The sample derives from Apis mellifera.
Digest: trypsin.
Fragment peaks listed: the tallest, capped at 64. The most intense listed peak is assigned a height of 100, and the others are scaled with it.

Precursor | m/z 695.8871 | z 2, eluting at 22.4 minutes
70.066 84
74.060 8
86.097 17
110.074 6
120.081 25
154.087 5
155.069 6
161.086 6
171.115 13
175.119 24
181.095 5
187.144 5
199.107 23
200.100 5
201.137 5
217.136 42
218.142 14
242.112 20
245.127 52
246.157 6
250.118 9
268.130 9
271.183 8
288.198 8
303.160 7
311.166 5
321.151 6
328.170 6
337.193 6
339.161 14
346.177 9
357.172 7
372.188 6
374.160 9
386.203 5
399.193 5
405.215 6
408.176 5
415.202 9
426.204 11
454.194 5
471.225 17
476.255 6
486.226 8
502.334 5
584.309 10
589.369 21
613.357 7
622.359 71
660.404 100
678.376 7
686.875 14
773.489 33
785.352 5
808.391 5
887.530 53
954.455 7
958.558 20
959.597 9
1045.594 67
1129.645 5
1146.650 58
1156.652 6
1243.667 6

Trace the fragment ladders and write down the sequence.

Precursor m/z = 695.8871, charge = 2+, neutral mass = 1389.760 Da.

y series read C-terminus first; origin at water plus a proton (19.018):
y1 175.119: +156.101 = R
y2 288.198: +113.079 = L/I
y4 502.334: +214.136 = maybe L/I + T; order not shown
y5 589.369: +87.035 = S
y6 660.404: +71.035 = A
y7 773.489: +113.085 = L/I
y8 887.530: +114.041 = N
y9 958.558: +71.028 = A
y10 1045.594: +87.036 = S
y11 1146.650: +101.056 = T
Last y -> MH+ (whole peptide): 244.12 = maybe F + P, or L/I + M; order not shown

The b-ion series, read from the N-terminus, with a start of 1.007 (one proton):
b2 245.127: +244.120 = maybe F + P, or L/I + M; order not shown
b3 346.177: +101.050 = T

These singly charged ions give only part of the sequence: [gap 244.120]TSANLAS[gap 214.136]LR. Leu and Ile weigh the same, so both are written L.

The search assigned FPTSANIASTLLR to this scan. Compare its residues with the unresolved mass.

244.120 = FP (calculated 244.121)
214.136 = TL (calculated 214.132)
Calculated mass 1389.762 Da; observed 1389.760 Da.

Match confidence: 99%
Ions assigned:
  70.066 P immonium
  74.060 T immonium
  86.097 L/I immonium
  120.081 F immonium
  171.115 int PT-CO
  175.119 y1
  181.095 int PT-H2O
  199.107 int PT
  217.136 a2
  218.142 a2 13C
  245.127 b2
  288.198 y2
  328.170 b3-H2O
  346.177 b3
  357.172 int PTSA
  386.203 int SANI
  415.202 b4-H2O
  471.225 int PTSAN
  486.226 b5-H2O
  502.334 y4
  584.309 int PTSANI
  589.369 y5
  613.357 y12-H2O 2+
  622.359 y12 2+
  660.404 y6
  686.875 precursor-H2O 2+
  773.489 y7
  887.530 y8
  958.558 y9
  1045.594 y10
  1146.650 y11